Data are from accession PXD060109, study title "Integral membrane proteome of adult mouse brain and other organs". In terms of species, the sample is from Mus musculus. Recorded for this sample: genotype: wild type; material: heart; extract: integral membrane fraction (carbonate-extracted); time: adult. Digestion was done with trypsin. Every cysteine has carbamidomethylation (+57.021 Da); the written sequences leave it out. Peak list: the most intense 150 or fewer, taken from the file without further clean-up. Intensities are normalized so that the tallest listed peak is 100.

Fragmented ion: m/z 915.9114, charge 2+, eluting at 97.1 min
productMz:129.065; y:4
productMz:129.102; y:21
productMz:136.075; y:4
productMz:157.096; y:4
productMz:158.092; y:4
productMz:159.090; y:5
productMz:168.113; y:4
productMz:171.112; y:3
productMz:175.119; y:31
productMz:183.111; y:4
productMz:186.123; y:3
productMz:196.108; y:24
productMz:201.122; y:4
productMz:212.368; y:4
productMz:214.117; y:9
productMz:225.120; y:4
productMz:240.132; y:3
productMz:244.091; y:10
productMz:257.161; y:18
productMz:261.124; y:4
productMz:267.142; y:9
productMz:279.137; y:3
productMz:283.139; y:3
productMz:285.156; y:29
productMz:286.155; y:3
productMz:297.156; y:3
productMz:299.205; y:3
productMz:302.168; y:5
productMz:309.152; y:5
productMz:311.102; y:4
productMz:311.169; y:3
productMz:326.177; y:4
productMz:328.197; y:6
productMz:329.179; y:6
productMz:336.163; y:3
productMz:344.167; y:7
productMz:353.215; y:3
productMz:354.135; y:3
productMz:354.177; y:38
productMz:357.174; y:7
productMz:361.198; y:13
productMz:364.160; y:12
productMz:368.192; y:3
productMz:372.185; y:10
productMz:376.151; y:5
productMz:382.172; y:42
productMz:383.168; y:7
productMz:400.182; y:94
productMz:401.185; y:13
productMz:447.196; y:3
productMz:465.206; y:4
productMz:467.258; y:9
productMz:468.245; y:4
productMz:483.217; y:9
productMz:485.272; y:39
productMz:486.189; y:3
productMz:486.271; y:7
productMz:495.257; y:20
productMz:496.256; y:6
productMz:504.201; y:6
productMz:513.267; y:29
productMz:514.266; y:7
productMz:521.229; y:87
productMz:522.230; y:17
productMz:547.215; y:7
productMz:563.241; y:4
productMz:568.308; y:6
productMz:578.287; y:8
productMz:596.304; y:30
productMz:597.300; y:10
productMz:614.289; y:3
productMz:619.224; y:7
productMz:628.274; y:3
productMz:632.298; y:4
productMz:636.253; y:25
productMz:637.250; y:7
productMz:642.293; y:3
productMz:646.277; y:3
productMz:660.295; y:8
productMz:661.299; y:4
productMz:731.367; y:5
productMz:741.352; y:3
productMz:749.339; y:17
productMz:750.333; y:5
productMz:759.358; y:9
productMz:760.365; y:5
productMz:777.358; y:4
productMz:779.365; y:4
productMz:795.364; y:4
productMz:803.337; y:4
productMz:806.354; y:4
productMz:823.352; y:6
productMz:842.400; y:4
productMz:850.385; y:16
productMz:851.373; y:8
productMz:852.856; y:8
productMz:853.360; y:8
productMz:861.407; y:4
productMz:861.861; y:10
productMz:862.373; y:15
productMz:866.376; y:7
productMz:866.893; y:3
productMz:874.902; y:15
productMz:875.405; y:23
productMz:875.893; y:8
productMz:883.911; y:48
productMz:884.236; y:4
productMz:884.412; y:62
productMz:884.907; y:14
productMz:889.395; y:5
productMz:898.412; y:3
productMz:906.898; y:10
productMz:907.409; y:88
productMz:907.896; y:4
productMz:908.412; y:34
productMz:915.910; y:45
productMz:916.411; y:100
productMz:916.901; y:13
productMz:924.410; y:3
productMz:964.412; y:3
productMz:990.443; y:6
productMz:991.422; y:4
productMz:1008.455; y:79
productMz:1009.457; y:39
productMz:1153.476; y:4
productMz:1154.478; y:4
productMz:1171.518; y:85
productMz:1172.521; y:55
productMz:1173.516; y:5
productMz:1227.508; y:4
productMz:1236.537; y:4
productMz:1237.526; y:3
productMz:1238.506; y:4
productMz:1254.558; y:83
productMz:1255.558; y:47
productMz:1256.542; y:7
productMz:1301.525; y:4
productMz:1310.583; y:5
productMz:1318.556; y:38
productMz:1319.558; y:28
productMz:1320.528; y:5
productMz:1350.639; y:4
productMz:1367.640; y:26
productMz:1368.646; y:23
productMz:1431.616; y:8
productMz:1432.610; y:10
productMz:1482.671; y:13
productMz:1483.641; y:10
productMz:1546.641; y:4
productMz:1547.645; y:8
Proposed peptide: (+27.99)-KGADIM(+15.99)YTGTLDCWR
Probability correct: 90%
Chemical formula: C78H119N21O26S2; Calculated monoisotopic mass: 1829.8077 Da; Share of listed intensity explained: 74%; Bonds covered: 14 of 14; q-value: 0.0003; Order taken from the database: none
Peak identities: {"129.065": "internal-GA", "129.102": "a_1", "136.075": "imm(Y)", "157.096": "b_1", "158.092": "y_1-NH3", "159.090": "imm(W)", "175.119": "y_1", "186.123": "a_2", "196.108": "b_2-H2O", "214.117": "b_2", "244.091": "internal-GAD", "257.161": "a_3", "261.124": "internal-IM(+15.99)", "267.142": "b_3-H2O", "285.156": "b_3", "344.167": "y_2-NH3", "357.174": "internal-GADI", "361.198": "y_2", "372.185": "a_4", "376.151": "internal-DIM(+15.99)", "382.172": "b_4-H2O", "400.182": "b_4", "401.185": "b_4 M+1", "485.272": "a_5", "486.271": "a_5 M+1", "495.257": "b_5-H2O", "496.256": "b_5-H2O M+1", "504.201": "y_3-NH3", "513.267": "b_5", "514.266": "b_5 M+1", "521.229": "y_3", "522.230": "y_3 M+1", "596.304": "b_6-CH4SO", "619.224": "y_4-NH3", "636.253": "y_4", "637.250": "y_4 M+1", "642.293": "b_6-H2O", "660.295": "b_6", "661.299": "b_6 M+1", "749.339": "y_5", "795.364": "a_7", "823.352": "b_7", "850.385": "y_6", "883.911": "precursor-CH4SO++", "884.412": "precursor-CH4SO++ M+1", "884.907": "precursor-CH4SO++ M+2", "889.395": "y_7-H2O", "906.898": "precursor-H2O++", "907.409": "y_7", "908.412": "y_7 M+1", "915.910": "precursor++", "924.410": "b_8", "964.412": "b_9-NH3", "990.443": "y_8-H2O", "991.422": "y_8-NH3", "1008.455": "y_8", "1009.457": "y_8 M+1", "1171.518": "y_9", "1172.521": "y_9 M+1", "1173.516": "y_9 M+2", "1254.558": "y_10-CH4SO", "1255.558": "y_10-CH4SO M+1", "1301.525": "y_10-NH3", "1310.583": "b_12", "1318.556": "y_10", "1319.558": "y_10 M+1", "1367.640": "y_11-CH4SO", "1368.646": "y_11-CH4SO M+1", "1431.616": "y_11", "1432.610": "y_11 M+1", "1482.671": "y_12-CH4SO", "1546.641": "y_12", "1547.645": "y_12 M+1"}